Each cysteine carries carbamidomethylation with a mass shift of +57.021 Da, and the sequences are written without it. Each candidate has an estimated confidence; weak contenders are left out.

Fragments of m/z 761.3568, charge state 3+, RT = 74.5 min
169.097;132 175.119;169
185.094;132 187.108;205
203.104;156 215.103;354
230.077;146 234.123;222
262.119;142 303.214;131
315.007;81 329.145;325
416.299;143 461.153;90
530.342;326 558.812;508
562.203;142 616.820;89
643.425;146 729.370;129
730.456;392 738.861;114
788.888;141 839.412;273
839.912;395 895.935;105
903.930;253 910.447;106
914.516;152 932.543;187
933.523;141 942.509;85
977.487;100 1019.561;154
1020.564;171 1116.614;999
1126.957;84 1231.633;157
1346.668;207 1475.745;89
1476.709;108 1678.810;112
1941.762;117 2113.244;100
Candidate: VDNFETTEDDPSW(+15.99)SINIKR
Certainty: high
Modified residues: oxidation on W13; Calculated mass: 2281.0499 Da; Mass error: -0.6 ppm; Intensity explained: 78%; Cleavages seen: 16 of 18; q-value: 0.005; Species: Ramazzottius varieornatus; Neutral mass: 2281.049 Da; Order taken from the database: V1-D2, T7-E8
Fragment annotation: y1+ at 175.12, PS internal at 185.09, a2+ at 187.11, TT internal at 203.10, b2+ at 215.10, DN internal at 230.08, NF-CO internal at 234.12, NF internal at 262.12, y2+ at 303.21, b3+ at 329.15, y3+ at 416.30, TEDD internal at 461.15, y4+ at 530.34, y9++ at 558.81, y5+ at 643.43, y6+ at 730.46, y13++ at 788.89, y14++ at 839.41, y14++ isotope at 839.91, y15++ at 903.93, y7-H2O+ at 914.52, y7+ at 932.54, y8+ at 1019.56, y8+ isotope at 1020.56, y9+ at 1116.61, y10+ at 1231.63, y11+ at 1346.67

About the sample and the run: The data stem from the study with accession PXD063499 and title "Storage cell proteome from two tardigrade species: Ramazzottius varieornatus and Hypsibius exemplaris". The study's record names Ramazzottius varieornatus and Hypsibius exemplaris. Sample conditions: material: storage cells; treatment: starved 48 h. Proteins were subjected to digestion with trypsin. The peptide ions were fragmented by HCD; the mass spectrometer was Orbitrap Exploris 480.